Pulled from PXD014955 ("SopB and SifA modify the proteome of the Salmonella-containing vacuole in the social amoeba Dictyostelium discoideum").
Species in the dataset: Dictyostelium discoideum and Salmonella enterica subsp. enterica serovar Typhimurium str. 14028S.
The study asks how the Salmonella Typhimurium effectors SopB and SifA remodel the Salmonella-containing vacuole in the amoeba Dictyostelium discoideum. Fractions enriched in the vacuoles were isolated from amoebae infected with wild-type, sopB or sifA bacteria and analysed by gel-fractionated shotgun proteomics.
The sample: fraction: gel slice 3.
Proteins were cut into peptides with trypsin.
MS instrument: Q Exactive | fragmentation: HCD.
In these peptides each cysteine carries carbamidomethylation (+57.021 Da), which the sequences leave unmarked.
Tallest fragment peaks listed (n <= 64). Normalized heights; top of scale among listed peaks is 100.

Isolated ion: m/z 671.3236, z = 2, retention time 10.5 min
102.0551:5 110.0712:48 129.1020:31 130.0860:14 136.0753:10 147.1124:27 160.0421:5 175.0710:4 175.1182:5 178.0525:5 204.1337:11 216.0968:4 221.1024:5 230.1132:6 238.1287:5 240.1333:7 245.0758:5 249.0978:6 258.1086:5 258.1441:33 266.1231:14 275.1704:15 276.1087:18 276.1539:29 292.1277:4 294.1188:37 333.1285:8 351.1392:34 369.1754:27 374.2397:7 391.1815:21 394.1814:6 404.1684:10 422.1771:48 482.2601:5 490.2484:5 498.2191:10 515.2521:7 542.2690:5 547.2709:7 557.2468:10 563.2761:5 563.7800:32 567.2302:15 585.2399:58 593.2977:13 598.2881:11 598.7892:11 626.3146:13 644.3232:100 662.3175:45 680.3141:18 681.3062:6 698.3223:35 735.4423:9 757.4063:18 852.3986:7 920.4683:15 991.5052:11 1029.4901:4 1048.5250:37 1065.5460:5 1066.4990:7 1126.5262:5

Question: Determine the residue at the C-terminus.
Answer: Lysine (K)

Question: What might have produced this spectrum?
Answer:
  (fo)-QHGAYLPGVDEK (probable, 90%)

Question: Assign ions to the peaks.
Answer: 102.0551 is Imm-E; 110.0712 is Imm-H; 129.1020 is y1-H2O; 130.0860 is y1-NH3; 136.0753 is Imm-Y; 147.1124 is y1; 245.0758 is internal DE; 258.1441 is y2-H2O; 266.1231 is a2; 276.1087 is b2-H2O; 276.1539 is y2; 292.1277 is internal GAY; 294.1188 is b2; 333.1285 is b3-H2O; 351.1392 is b3; 369.1754 is internal PGVD; 391.1815 is y3; 394.1814 is a4; 404.1684 is b4-H2O; 422.1771 is b4; 490.2484 is y4; 498.2191 is internal PGVDE; 547.2709 is y5; 557.2468 is a5; 567.2302 is b5-H2O; 585.2399 is b5; 593.2977 is y11 2+; 626.3146 is y6-H2O; 644.3232 is y6; 662.3175 is precursor-H2O 2+; 680.3141 is b6-H2O; 698.3223 is b6; 757.4063 is y7; 852.3986 is b8; 920.4683 is y8; 991.5052 is y9; 1048.5250 is y10; 1066.4990 is b10

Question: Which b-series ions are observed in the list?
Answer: b2, b3, b4, b5, b6, b8 and b10.

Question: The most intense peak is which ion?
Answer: Ion y6 is the peak at m/z 644.3232: the last 6 residues (PGVDEK), charge 1+.

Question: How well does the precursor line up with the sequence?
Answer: Using the theoretical m/z of 671.3253, one obtains an error of -2.6 ppm.

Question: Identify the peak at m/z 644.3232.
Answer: m/z 644.3232 is due to y6, that is, the last 6 residues (PGVDEK), charge 1+.